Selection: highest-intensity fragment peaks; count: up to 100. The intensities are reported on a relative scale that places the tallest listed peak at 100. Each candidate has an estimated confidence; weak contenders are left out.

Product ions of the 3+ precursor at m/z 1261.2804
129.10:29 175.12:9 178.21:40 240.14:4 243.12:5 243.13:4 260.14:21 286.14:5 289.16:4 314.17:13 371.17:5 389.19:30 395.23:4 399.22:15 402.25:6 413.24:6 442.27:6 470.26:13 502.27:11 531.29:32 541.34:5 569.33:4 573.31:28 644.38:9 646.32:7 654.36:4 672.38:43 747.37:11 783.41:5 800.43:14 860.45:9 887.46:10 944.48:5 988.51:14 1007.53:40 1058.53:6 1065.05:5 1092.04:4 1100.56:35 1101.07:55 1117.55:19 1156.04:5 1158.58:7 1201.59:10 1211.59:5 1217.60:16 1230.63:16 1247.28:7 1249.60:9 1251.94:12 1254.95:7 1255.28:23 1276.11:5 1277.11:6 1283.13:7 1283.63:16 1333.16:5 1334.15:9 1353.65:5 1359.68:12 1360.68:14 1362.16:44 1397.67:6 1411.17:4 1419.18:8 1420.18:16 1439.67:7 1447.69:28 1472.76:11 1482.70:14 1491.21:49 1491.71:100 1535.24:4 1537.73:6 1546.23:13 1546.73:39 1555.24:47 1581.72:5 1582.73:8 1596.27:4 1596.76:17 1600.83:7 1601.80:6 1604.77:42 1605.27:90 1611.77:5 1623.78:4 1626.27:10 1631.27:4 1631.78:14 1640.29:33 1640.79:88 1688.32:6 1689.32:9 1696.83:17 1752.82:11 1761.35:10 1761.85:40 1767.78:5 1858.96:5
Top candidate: MKELAVQSGNGTYSDADRGSIQIEIEQLTDEINR isolated at M+1 [90%]
Matched intensity: 82% | Bond coverage: 27 of 33 | Neutral mass: 3780.819 Da (M+1 peak)
Ion assignments:
m/z 1491.71: y27(2+) iso1
m/z 1605.27: y29(2+) iso1
m/z 1640.79: y30(2+) iso1
m/z 1101.07: y19(2+) iso1
m/z 1491.21: y27(2+)
m/z 1555.24: y28(2+)
m/z 1362.16: y24(2+)
m/z 672.38: b6
m/z 1604.77: y29(2+)
m/z 1007.53: y17(2+)
m/z 1761.85: y32(2+) iso1
m/z 1546.73: y28-NH3(2+)
m/z 1100.56: y19(2+)
m/z 1640.29: y30(2+)
m/z 531.29: y4
m/z 389.19: b3
m/z 1447.69: y26(2+)
m/z 573.31: b5
m/z 1255.28: p-NH3(3+)
m/z 260.14: b2
m/z 1117.55: y9
m/z 1696.83: y31(2+)
m/z 1596.76: y29-NH3(2+) iso1
m/z 1230.63: y10
m/z 1283.63: y22(2+) iso1
m/z 988.51: y8
m/z 1360.68: y11 iso1
m/z 800.43: b7
m/z 1482.70: y27-NH3(2+)
m/z 1631.78: y30-NH3(2+)
m/z 1546.23: y28-H2O(2+)
m/z 314.17: ELA internal
m/z 1359.68: y11
m/z 1472.76: y12
m/z 502.27: b4
m/z 747.37: y6
m/z 887.46: b8
m/z 1761.35: y32(2+)
m/z 1201.59: y21(2+)
m/z 860.45: y7
m/z 175.12: y1
m/z 644.38: a6
m/z 1582.73: b15 iso1
m/z 1419.18: y25(2+)
m/z 1254.95: p-H2O(3+)
m/z 1600.83: y13
m/z 646.32: y5
m/z 1283.13: y22(2+)
m/z 442.27: KELA internal
m/z 1058.53: b10
m/z 413.24: ELAV internal
m/z 1601.80: y13 iso1
m/z 1688.32: y31-NH3(2+)
m/z 402.25: y3
m/z 1211.59: b23(2+)
m/z 1276.11: b24(2+)
m/z 944.48: b9
m/z 1353.65: y24-NH3(2+)
m/z 1581.72: b15
m/z 371.17: b3-H2O
m/z 1767.78: b17
m/z 1065.05: y18(2+)
m/z 783.41: b7-NH3
m/z 243.12: b2-NH3
m/z 1631.27: y30-H2O(2+)
m/z 243.13: EL internal
m/z 654.36: b6-H2O
m/z 289.16: y2
m/z 1596.27: y29-NH3(2+)

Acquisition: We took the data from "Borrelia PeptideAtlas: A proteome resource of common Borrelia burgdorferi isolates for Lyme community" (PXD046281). Species of origin: Borreliella burgdorferi. Sample details: run type: fraction series; strain: B31-5A4; extract: total proteome, high pH reversed-phase fractionation; fraction: fraction 2.